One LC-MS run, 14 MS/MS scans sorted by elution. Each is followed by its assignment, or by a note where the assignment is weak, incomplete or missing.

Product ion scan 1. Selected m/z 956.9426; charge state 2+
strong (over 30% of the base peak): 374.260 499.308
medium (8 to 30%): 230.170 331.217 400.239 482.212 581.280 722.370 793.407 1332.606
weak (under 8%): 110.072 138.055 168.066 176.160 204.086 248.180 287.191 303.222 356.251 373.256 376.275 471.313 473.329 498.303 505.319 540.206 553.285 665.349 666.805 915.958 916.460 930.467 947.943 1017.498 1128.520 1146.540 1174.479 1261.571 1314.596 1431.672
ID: (tmt)-TC(triox)VADESHAGC(cam)EK(tmt)
Certainty: 0.90
Precursor error: -0.1 ppm; Precursor neutral mass: 1911.871 Da
Peak identities: [(1332.606, "y10"), (482.212, "b2"), (230.170, "tag ion"), (722.370, "y4"), (793.407, "y5"), (331.217, "b1"), (581.280, "b3"), (376.275, "y1"), (1017.498, "y7"), (1261.571, "y9"), (1146.540, "y8"), (930.467, "y6"), (553.285, "a3"), (1431.672, "y11"), (665.349, "y3"), (505.319, "y2"), (110.072, "imm. H"), (303.222, "a1"), (1128.520, "y8-H2O"), (1314.596, "y10-H2O"), (947.943, "precursor-H2O^2"), (666.805, "y10^2")]

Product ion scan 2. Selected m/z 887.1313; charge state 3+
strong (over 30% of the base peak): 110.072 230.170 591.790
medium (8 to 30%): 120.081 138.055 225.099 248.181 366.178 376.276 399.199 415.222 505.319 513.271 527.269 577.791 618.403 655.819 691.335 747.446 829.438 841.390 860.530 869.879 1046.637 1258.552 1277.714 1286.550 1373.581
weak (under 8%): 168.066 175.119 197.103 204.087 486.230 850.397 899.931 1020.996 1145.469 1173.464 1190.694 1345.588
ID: (tmt)-RAEAGDSHEQASGSSVLELEK(tmt) picked at isotope +1
Certainty: 0.99
Precursor neutral mass: 2658.372 Da (M+1 peak)
Peak identities: [(110.072, "imm. H"), (230.170, "tag ion"), (591.790, "b9^2"), (655.819, "b10^2"), (376.276, "y1"), (829.438, "b6"), (860.530, "y5"), (618.403, "y3"), (747.446, "y4"), (505.319, "y2"), (415.222, "b6^2"), (225.099, "SH internal"), (527.269, "b8^2"), (691.335, "b11^2"), (841.390, "b15-H2O^2"), (1277.714, "y10"), (1046.637, "y7"), (1190.694, "y9"), (197.103, "SH-CO internal"), (1020.996, "b18^2"), (899.931, "b16^2"), (850.397, "b15^2")]

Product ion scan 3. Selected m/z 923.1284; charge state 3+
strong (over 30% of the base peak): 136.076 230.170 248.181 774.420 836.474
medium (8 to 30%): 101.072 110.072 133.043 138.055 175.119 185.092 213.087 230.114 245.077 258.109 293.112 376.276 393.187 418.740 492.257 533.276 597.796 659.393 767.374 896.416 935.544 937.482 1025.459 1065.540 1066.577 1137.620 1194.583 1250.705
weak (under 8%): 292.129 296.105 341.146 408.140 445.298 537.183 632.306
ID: K(tmt)SVDDYQEC(cam)YLAMVPSHAVVAR
Certainty: 0.95
Precursor error: -1.4 ppm; Precursor neutral mass: 2766.363 Da
Peak identities: [(136.076, "imm. Y"), (836.474, "y8"), (230.170, "tag ion"), (774.420, "b5"), (1137.620, "y11"), (1066.577, "y10"), (937.482, "b6"), (230.114, "QE-CO internal"), (110.072, "imm. H"), (175.119, "y1"), (935.544, "y9"), (659.393, "b4"), (185.092, "PS internal"), (533.276, "b7^2"), (133.043, "imm. C(cam)"), (597.796, "b8^2"), (1250.705, "y12"), (1065.540, "b7"), (1194.583, "b8"), (101.072, "imm. Q"), (258.109, "QE internal"), (492.257, "PSHAV internal"), (418.740, "y8^2"), (393.187, "PSHA internal"), (292.129, "YQ internal"), (445.298, "b2")]

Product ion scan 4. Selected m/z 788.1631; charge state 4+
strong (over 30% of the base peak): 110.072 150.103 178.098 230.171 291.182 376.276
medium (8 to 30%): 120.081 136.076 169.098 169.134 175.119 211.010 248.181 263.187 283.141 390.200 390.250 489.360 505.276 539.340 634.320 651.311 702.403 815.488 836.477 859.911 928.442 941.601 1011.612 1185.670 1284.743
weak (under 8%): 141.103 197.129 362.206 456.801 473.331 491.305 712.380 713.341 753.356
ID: (tmt)-C(cam)PFPSRPDN(deam)GFVNHPANPVLYYK(tmt) picked at isotope +1
Certainty: 0.90
Precursor neutral mass: 3148.623 Da (M+1 peak)
Peak identities: [(110.072, "imm. H"), (230.171, "tag ion"), (376.276, "y1"), (859.911, "b13^2"), (634.320, "b3"), (136.076, "imm. Y"), (120.081, "imm. F"), (539.340, "y2"), (702.403, "y3"), (815.488, "y4"), (283.141, "PAN internal"), (390.200, "b1"), (169.098, "PA internal"), (928.442, "b14^2"), (1011.612, "y6"), (651.311, "b9^2"), (169.134, "PV-CO internal"), (713.341, "b17^3"), (141.103, "PA-CO internal"), (197.129, "PV internal"), (753.356, "b11^2"), (362.206, "a1")]

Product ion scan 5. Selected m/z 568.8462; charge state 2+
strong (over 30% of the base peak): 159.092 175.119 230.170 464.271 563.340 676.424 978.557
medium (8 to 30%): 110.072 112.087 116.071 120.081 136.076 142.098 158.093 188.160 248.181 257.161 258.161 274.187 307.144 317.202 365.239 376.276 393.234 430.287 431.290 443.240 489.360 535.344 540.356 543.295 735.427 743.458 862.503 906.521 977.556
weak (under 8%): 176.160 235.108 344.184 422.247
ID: (tmt)-YAVERLR picked at isotope +1
Certainty: 0.90
Precursor neutral mass: 1135.678 Da (M+1 peak)
Peak identities: [(175.119, "y1"), (230.170, "tag ion"), (563.340, "b3"), (464.271, "b2"), (136.076, "imm. Y"), (393.234, "b1"), (158.093, "y1-NH3"), (743.458, "y6"), (365.239, "a1"), (535.344, "a3"), (112.087, "imm. R-NH3")]

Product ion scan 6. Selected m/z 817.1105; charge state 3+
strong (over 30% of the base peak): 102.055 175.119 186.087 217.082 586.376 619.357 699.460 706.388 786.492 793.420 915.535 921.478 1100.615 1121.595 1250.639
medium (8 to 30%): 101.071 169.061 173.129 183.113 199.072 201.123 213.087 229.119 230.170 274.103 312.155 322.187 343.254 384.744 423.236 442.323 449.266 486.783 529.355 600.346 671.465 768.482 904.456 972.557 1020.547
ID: (tmt)-IVSGISEGQVETVQSSPVTFR
Certainty: 0.75
Precursor neutral mass: 2448.310 Da
Peak identities: [(699.460, "b5"), (921.478, "y8"), (586.376, "b4"), (793.420, "y7"), (1100.615, "b9"), (786.492, "b6"), (619.357, "y5"), (217.082, "SE internal"), (186.087, "GQ internal"), (706.388, "y6"), (175.119, "y1"), (102.055, "imm. E"), (1121.595, "y10"), (1250.639, "y11"), (915.535, "b7"), (343.254, "b1"), (442.323, "b2"), (768.482, "b6-H2O"), (230.170, "tag ion"), (1020.547, "y9"), (972.557, "b8"), (101.071, "imm. Q"), (671.465, "a5"), (199.072, "SE-H2O internal"), (173.129, "IS-CO internal"), (229.119, "VE internal"), (529.355, "b3"), (423.236, "y3"), (183.113, "IS-H2O internal"), (904.456, "y8-NH3"), (201.123, "IS internal"), (322.187, "y2"), (274.103, "SEG internal")]

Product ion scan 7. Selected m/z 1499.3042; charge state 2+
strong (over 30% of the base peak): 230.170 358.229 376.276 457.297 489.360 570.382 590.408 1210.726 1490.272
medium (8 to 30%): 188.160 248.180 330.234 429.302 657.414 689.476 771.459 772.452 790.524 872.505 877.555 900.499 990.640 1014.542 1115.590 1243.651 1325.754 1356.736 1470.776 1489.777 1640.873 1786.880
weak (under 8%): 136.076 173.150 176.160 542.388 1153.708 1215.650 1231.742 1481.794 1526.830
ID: (tmt)-QVLSNENTQLNSNN(deam)GYLSTVTIK(tmt) picked at isotope +1
Certainty: 0.90
Precursor neutral mass: 2996.594 Da (M+1 peak)
Peak identities: [(376.276, "y1"), (230.170, "tag ion"), (358.229, "b1"), (1210.726, "y9"), (457.297, "b2"), (590.408, "y3"), (570.382, "b3"), (489.360, "y2"), (877.555, "y6"), (900.499, "b6"), (657.414, "b4"), (1243.651, "b9"), (1014.542, "b7"), (330.234, "a1"), (771.459, "b5"), (790.524, "y5"), (689.476, "y4"), (1325.754, "y10"), (1115.590, "b8"), (1356.736, "b10"), (429.302, "a2"), (1786.880, "b14"), (990.640, "y7"), (1470.776, "b11"), (1640.873, "y13"), (872.505, "a6"), (542.388, "a3"), (1153.708, "y8"), (136.076, "imm. Y"), (1526.830, "y12"), (1215.650, "a9")]

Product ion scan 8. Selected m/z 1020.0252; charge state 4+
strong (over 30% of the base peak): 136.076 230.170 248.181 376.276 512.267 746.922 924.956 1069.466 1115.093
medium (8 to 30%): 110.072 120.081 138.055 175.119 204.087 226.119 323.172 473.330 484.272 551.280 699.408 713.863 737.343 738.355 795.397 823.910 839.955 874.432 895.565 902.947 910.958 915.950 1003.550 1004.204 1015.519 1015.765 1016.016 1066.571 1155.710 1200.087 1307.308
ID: (tmt)-N(-nh3)GQPESEDK(tmt)YGTTPPQLDADSSYFLYSK(tmt)LR
Certainty: 0.30
Competing matches: (tmt)-NGQ(-nh3)PESEDK(tmt)YGTTPPQLDADSSYFLYSK(tmt)LR (confidence 0.10)
Precursor neutral mass: 4076.072 Da
Peak identities under the best match: [(230.170, "tag ion"), (924.956, "b13^2"), (1115.093, "y17^2"), (136.076, "imm. Y"), (746.922, "y10^2"), (512.267, "b3"), (1069.466, "b8"), (1015.765, "precursor-NH3^4"), (1016.016, "precursor-NH3^4 iso1"), (175.119, "y1"), (915.950, "b13-H2O^2"), (839.955, "y12^2"), (874.432, "b12^2"), (713.863, "b9^2"), (551.280, "PPQLD internal"), (484.272, "a3"), (895.565, "y5"), (323.172, "PPQ internal"), (795.397, "b10^2"), (823.910, "b11^2"), (1003.550, "y22^3"), (1015.519, "precursor-H2O^4"), (120.081, "imm. F"), (1200.087, "b18^2"), (1155.710, "y7"), (226.119, "QP internal"), (1066.571, "y16^2")]

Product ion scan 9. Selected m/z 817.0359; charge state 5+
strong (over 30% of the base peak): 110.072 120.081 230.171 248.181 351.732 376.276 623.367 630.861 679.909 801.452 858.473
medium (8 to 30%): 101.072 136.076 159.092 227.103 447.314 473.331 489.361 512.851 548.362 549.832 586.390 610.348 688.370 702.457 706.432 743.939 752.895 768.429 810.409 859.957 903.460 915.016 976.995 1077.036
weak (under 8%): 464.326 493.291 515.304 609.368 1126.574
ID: (tmt)-K(tmt)DPEGLFLQDNIVAEFSVDENGHM(ox)SATAK(tmt)GR picked at isotope +2
Certainty: 0.70
Competing matches: (tmt)-K(tmt)DPEGLFLQDNIVAEFSVDEN(deam)GHM(ox)SATAK(tmt)GR picked at isotope +1 (confidence 0.15)
Precursor neutral mass: 4080.143 Da (M+2 peak)
Peak identities under the best match: [(120.081, "imm. F"), (623.367, "b7^2"), (858.473, "b11^2"), (230.171, "tag ion"), (110.072, "imm. H"), (351.732, "b2^2"), (679.909, "b8^2"), (801.452, "b10^2"), (549.832, "b6^2"), (915.016, "b12^2"), (743.939, "b9^2"), (702.457, "b2"), (227.103, "PE internal"), (101.072, "imm. Q"), (493.291, "b5^2")]

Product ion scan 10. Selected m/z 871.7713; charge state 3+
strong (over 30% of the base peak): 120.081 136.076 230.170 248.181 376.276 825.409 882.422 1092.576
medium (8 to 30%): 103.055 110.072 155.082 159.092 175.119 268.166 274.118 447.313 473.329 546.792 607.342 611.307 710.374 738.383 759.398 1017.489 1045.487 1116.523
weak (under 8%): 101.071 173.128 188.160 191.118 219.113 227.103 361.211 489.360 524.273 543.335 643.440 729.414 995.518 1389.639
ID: (tmt)-MYSVN(deam)GYAFGSLPGLSMC(cam)AK(tmt) picked at isotope +1
Certainty: 0.90
Precursor neutral mass: 2612.292 Da (M+1 peak)
Peak identities: [(136.076, "imm. Y"), (120.081, "imm. F"), (230.170, "tag ion"), (1092.576, "y8"), (376.276, "y1"), (882.422, "b6"), (825.409, "b5"), (155.082, "PG internal"), (1116.523, "b8"), (607.342, "y3"), (1045.487, "b7"), (447.313, "y2"), (738.383, "y4"), (546.792, "y8^2"), (611.307, "b3"), (1017.489, "a7"), (710.374, "b4"), (268.166, "LPG internal"), (361.211, "b1"), (1389.639, "b11-H2O"), (524.273, "b2"), (191.118, "AF-CO internal"), (995.518, "y7"), (219.113, "AF internal")]

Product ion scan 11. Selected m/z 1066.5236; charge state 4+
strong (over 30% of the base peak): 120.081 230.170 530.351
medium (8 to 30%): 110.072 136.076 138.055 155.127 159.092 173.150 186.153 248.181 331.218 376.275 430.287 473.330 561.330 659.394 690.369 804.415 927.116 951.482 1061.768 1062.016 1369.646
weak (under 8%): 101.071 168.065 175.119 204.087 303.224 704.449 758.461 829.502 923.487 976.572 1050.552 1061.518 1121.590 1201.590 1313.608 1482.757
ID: (tmt)-TVMENFVAFVDK(tmt)C(cam)C(cam)AADDK(tmt)EAC(cam)FAVEGPK(tmt) + a calcium ion in place of two protons (+37.947 Da) (site open)
Certainty: 0.90
Precursor neutral mass: 4262.065 Da
Peak identities: [(230.170, "tag ion"), (120.081, "imm. F"), (530.351, "y3"), (473.330, "y2"), (376.275, "y1"), (331.218, "b1"), (659.394, "y4"), (804.415, "b5"), (951.482, "b6"), (1062.016, "precursor-H2O^4"), (430.287, "b2"), (690.369, "b4"), (561.330, "b3"), (1050.552, "b7"), (758.461, "y5"), (1121.590, "b8"), (829.502, "y6"), (1482.757, "b11"), (303.224, "a1"), (976.572, "y7"), (923.487, "a6")]

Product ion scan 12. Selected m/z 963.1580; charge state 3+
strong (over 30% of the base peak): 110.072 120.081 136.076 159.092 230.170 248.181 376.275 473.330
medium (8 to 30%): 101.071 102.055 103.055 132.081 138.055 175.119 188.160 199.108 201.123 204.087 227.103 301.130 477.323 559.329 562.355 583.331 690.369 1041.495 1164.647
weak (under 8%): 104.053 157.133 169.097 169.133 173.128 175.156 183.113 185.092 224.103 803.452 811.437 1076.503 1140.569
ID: HYYIAAEEVIWNYAPSGIDAFTK(tmt)
Certainty: 0.35
Precursor neutral mass: 2886.452 Da
Peak identities: [(230.170, "tag ion"), (120.081, "imm. F"), (159.092, "imm. W"), (110.072, "imm. H"), (136.076, "imm. Y"), (376.275, "y1"), (1164.647, "y9"), (301.130, "b2"), (102.055, "imm. E"), (477.323, "y2"), (1076.503, "b9"), (185.092, "PS internal"), (169.097, "AP internal")]

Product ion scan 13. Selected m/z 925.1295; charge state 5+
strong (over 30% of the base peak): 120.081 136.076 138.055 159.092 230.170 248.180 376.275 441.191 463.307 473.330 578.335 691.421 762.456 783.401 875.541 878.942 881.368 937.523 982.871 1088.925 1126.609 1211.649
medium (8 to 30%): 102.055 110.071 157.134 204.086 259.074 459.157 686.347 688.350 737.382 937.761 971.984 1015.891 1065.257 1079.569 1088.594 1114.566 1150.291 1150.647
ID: (tmt)-SSAYAAFQYRPPSTWLTAYVVK(tmt)VFALAANLIAIDSK(tmt) picked at isotope +1
Certainty: 0.85
Precursor neutral mass: 4620.611 Da (M+1 peak)
Peak identities: [(136.076, "imm. Y"), (230.170, "tag ion"), (762.456, "y5"), (578.335, "y3"), (463.307, "y2"), (376.275, "y1"), (120.081, "imm. F"), (159.092, "imm. W"), (691.421, "y4"), (1088.925, "b25^3 iso1"), (875.541, "y6"), (982.871, "b22^3"), (878.942, "b14^2"), (1211.649, "b29^3"), (1114.566, "b18^2"), (971.984, "b15^2"), (1088.594, "b25^3"), (686.347, "PSTWLT internal"), (1015.891, "b23^3")]

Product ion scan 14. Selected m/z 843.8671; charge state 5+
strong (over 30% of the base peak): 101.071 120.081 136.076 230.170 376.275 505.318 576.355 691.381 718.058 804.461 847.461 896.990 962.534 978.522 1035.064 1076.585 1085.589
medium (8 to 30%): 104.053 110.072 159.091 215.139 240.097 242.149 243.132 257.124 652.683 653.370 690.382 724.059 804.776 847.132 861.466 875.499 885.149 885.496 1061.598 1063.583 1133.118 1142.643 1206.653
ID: (tmt)-YIFHSFIERLWAYLTIQQLLEQMVSALDAEK(tmt) picked at isotope +1
Certainty: 0.75
Competing matches: (tmt)-YIFHSFIERLWAYLTIQ(deam)QLLEQMVSALDAEK(tmt) (confidence 0.15)
Precursor neutral mass: 4214.299 Da (M+1 peak)
Peak identities under the best match: [(691.381, "y4"), (376.275, "y1"), (576.355, "y3"), (505.318, "y2"), (101.071, "imm. Q"), (804.461, "y5"), (136.076, "imm. Y"), (896.990, "b12^2"), (978.522, "b13^2"), (1035.064, "b14^2"), (1085.589, "b15^2"), (230.170, "tag ion"), (1076.585, "b15-H2O^2"), (962.534, "y7"), (847.461, "b18^3 iso1"), (120.081, "imm. F"), (724.059, "b15^3"), (652.683, "b13^3"), (1133.118, "b16-H2O^2"), (257.124, "QQ internal"), (110.072, "imm. H"), (875.499, "y6"), (690.382, "b14^3"), (243.132, "IE internal"), (104.053, "imm. M"), (1061.598, "y8"), (242.149, "IQ internal"), (159.091, "imm. W"), (215.139, "LT internal"), (847.132, "b18^3"), (861.466, "b11^2")]

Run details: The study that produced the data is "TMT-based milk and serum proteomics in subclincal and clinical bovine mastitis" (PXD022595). Sample origin: Bos taurus. Conditions of this sample: material: serum. The proteins had been digested by trypsin. The data come from Q Exactive.